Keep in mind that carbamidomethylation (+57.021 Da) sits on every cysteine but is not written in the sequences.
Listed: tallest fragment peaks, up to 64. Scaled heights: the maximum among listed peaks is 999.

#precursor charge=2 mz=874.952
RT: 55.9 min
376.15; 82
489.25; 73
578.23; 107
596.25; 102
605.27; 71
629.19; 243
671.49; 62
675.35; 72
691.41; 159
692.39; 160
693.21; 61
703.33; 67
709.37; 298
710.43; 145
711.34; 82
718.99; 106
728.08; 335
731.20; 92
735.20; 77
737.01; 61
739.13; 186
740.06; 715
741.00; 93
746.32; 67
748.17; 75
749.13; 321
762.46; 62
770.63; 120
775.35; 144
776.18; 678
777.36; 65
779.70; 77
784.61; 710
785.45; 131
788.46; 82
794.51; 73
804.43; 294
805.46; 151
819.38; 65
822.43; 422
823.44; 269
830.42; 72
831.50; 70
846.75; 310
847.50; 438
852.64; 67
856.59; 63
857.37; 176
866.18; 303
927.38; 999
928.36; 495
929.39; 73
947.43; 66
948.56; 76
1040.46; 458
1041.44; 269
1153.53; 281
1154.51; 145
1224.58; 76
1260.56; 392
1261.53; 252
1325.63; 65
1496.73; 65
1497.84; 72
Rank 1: YLFTALLPHDPDLAY - high
Formula: C85H121N17O23 | Calculated monoisotopic mass: 1747.8821 Da | Explained intensity: 53% | Backbone bonds with an ion: 8 of 14 | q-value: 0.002 | Precursor neutral mass: 1747.889 Da | Cleavage: one end was not made by the enzyme | Residues whose order the peaks leave open: Y1-L2, H9-L13, A14-Y15
Peaks accounted for: 578.23 is y5 or b5-H2O, 596.25 is b5, 675.35 is y6-H2O, 691.41 is b6-H2O, 692.39 is b12++ or b6-NH3, 709.37 is b6, 710.43 is b6 iso1, 737.01 is y13++, 749.13 is b13++, 784.61 is b14++ or y14-H2O++, 794.51 is a7, 804.43 is b7-H2O, 805.46 is b7-H2O iso1, 822.43 is b7, 823.44 is b7 iso1, 830.42 is y7, 866.18 is p-H2O++, 927.38 is y8, 928.36 is y8 iso1, 1040.46 is y9, 1041.44 is y9 iso1, 1153.53 is y10, 1154.51 is y10 iso1, 1224.58 is y11, 1325.63 is y12, 1496.73 is b13, 1497.84 is b13 iso1

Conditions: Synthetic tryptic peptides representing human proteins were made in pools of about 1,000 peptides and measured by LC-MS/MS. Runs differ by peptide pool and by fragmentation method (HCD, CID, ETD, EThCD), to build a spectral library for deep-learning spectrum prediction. Conditions of this sample: run type: standard; material: synthetic tryptic peptide pool. How were the spectra acquired? On Orbitrap Fusion ETD, using CID. Fragments were measured at unit resolution, so match them within 0.5 m/z. No biological sample was used; the peptides were synthesised.